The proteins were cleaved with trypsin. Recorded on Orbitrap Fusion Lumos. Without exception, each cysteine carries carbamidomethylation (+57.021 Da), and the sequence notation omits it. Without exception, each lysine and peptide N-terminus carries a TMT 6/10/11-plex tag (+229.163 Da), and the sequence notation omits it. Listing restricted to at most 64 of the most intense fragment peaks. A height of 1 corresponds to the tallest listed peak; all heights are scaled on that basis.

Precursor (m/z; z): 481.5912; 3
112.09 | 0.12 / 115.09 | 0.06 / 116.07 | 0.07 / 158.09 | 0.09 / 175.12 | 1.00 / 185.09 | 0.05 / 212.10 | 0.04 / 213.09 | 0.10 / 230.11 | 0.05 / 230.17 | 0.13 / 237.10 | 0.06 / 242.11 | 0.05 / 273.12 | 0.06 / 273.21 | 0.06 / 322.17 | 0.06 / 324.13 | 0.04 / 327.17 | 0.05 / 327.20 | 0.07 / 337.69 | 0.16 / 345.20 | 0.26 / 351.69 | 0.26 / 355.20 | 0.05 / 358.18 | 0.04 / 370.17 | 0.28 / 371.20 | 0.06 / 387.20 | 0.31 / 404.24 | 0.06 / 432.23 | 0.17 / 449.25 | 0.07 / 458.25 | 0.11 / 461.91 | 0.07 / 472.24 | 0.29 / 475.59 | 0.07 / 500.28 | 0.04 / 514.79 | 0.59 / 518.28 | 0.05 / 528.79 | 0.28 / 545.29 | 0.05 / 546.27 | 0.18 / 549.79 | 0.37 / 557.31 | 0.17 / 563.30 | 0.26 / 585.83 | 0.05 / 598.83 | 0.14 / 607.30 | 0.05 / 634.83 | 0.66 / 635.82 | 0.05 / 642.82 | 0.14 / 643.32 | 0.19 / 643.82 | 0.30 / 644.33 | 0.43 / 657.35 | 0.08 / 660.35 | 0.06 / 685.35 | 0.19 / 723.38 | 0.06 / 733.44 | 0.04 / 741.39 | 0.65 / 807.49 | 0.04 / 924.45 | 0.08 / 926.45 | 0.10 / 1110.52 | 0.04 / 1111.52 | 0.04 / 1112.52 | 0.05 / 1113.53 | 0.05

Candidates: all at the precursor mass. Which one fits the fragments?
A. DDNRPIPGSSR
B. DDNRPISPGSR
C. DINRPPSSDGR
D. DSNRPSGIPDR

Choice D, DSNRPSGIPDR.

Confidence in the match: 0.99
Marked peaks: y1 at 175.12; y3 at 387.20; y4 at 500.28; y5 at 557.31; y6 at 644.33; y7 at 741.39; y7(2+) at 371.20; y8(2+) at 449.25; y10(2+) at 549.79; b1 at 345.20; b2 at 432.23; b3 at 546.27; b4(2+) at 351.69; b7(2+) at 472.24; b8(2+) at 528.79; b10(2+) at 634.83; y1-NH3 at 158.09; y2-NH3 at 273.12; y3-NH3 at 370.17; y7-H2O at 723.38; b4-NH3 at 685.35; b7-NH3 at 926.45; a2 at 404.24; a3 at 518.28; parent-H2O(3+) at 475.59; int(PS) at 185.09; int(PD) at 213.09; int(PSG) at 242.11; int(PSGI) at 355.20; int(SNR) at 358.18; imm(R-NH3) at 112.09; whole tag at 230.17